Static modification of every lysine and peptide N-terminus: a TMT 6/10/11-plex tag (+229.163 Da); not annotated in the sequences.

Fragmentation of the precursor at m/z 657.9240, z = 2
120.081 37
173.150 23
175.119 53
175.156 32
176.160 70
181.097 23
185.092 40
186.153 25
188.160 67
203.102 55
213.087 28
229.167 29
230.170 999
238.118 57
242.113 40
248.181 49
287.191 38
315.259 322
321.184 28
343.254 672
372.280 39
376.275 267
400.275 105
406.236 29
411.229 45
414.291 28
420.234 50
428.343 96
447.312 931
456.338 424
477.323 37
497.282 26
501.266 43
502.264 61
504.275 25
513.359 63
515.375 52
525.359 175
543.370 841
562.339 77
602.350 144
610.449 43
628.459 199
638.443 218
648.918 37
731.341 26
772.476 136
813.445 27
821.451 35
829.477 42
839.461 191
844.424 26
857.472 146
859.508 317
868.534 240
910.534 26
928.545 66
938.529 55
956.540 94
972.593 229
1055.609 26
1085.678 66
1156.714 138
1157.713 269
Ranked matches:
#1 LISIPDAK (0.50)
#2 LISLPDAK (0.50)
I/L variants: identical fragment masses.
Neutral mass: 1313.833 Da
Fragment ions (first sequence): {"y1": 376.28, "y2": 447.31, "y3": 562.34, "y5": 772.48, "y6": 859.51, "y7": 972.59, "b1": 343.25, "b2": 456.34, "b3": 543.37, "b6": 868.53, "b3-H2O": 525.36, "b4-H2O": 638.44, "a1": 315.26, "a2": 428.34, "a3": 515.38, "p-H2O^2+": 648.92, "int PD-CO": 185.09, "int PD": 213.09, "whole tag": 230.17}

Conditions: The sample was prepared from Drosophila melanogaster. Sample conditions: run type: fraction series; strain: w1118; material: thorax (skeletal muscle), male; mixed conditions: age 1 week and 8 weeks; fraction: 6. Proteins were digested with trypsin. Spectra were recorded on Orbitrap Fusion using HCD fragmentation.